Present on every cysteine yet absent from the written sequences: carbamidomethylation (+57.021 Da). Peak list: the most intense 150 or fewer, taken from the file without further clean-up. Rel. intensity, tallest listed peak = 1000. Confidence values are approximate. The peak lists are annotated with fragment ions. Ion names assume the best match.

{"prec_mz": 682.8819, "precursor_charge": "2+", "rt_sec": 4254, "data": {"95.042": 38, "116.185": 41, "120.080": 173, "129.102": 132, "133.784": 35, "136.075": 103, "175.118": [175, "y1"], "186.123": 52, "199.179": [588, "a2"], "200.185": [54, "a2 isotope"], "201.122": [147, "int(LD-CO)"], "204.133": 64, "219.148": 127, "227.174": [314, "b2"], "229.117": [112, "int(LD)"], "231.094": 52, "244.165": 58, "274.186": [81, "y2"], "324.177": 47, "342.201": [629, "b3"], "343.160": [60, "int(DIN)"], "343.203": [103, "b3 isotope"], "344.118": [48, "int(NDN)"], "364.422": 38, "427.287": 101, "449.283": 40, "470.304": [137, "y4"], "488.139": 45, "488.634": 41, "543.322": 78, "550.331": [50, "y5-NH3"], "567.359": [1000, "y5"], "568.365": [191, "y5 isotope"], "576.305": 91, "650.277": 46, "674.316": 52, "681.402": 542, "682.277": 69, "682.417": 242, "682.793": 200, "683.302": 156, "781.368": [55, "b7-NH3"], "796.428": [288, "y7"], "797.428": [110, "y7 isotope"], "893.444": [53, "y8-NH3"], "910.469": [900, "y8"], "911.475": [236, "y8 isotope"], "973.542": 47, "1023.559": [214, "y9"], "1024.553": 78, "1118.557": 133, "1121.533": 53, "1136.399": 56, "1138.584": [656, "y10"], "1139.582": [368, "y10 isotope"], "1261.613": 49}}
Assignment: LLDINDNPPVVR
Conf.: 99%
PTMs: none; Chemical formula: C60H101N17O19; Calculated monoisotopic mass: 1363.7460 Da; Error: +2.4 ppm; Cleavages seen: 8 of 11; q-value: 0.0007; Termini: one end was not made by the enzyme

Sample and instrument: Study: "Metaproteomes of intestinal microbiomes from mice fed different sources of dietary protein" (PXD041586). Recorded for this sample: strain: C57BL/6J; material: feces; treatment: 20% casein protein diet. Cleavage enzyme: trypsin. Tandem mass spectra were obtained on Q Exactive HF by means of HCD fragmentation.